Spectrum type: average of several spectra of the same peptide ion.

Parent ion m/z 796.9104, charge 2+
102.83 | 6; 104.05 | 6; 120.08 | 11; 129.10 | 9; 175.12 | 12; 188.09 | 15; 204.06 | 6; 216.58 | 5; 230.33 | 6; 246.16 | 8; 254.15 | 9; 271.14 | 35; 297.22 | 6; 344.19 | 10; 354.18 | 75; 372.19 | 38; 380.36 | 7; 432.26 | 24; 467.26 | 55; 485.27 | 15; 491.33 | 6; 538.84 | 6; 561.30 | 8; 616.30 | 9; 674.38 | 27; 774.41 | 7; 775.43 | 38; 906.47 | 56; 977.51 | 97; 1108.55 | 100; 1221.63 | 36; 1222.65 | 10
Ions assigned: 175.12 -> y1 +R; 246.16 -> y2 +A; 432.26 -> y4 +SV; 561.30 -> y5 +E; 674.38 -> y6 +L; 775.43 -> y7 +T; 906.47 -> y8 +M; 977.51 -> y9 +A; 1108.55 -> y10 +M; 1221.63 -> y11 +L; 271.14 -> b3 +(carb)-GLG; 372.19 -> b4 +T; 485.27 -> b5 +L; 616.30 -> b6 +M; 354.18 -> b4-H2O; 467.26 -> b5-H2O; 344.19 -> a4; 104.05 -> imm. M; 1222.65 -> y11 M+1
First choice: (carb)-GLGTLMAMTLESVAR
How sure: almost certain, 99%
PTMs: carbamylation on the N-terminus | Elemental formula: C66H117N19O22S2 | Theoretical neutral mass: 1591.8062 Da | Intensity explained: 87% | Bonds covered: 11 of 14 | Protein: Probable acyltransferase FabY (fabY, P0ADQ2) | Protein's organism: Escherichia coli

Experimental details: The sample comes from Escherichia coli. Note that fragmentation was by HCD.